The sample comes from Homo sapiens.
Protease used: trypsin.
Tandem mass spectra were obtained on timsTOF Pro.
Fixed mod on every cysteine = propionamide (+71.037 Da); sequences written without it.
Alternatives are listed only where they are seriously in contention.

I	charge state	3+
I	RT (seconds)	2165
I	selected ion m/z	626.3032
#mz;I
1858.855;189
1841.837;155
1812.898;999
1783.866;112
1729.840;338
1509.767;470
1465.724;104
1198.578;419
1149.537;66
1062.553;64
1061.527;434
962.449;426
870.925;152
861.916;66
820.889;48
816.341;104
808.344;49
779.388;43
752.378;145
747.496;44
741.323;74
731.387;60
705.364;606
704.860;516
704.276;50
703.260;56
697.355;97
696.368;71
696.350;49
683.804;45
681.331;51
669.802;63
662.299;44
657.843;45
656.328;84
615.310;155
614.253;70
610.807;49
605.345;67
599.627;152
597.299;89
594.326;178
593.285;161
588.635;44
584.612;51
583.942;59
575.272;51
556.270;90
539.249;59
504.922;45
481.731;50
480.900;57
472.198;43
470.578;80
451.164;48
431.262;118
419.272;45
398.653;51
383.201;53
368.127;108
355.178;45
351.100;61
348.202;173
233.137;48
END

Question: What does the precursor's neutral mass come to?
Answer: In daltons, 1875.888, from (m/z − 1.00728) × 3.

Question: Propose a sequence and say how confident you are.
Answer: M[Oxidation]GYTPLHVGCHYGNIK
How sure: 99%

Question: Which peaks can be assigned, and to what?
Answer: int PLH 348.202, b3 368.127, y4 431.262, b4-H2O 451.164, int HYGN 472.198, y8 2+ 481.731, y5 594.326, y11 2+ 656.328, y12-NH3 2+ 696.350, y12 2+ 704.860, y12 2+ 13C 705.364, y6 731.387, b7-CH4SO 752.378, y8 962.449, y9 1061.527, y10 1198.578, y13 1509.767, y15 1729.840

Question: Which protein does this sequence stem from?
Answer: Ankyrin-3 (ANK3, Q12955), residues 729 to 744.

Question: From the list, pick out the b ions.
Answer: b3.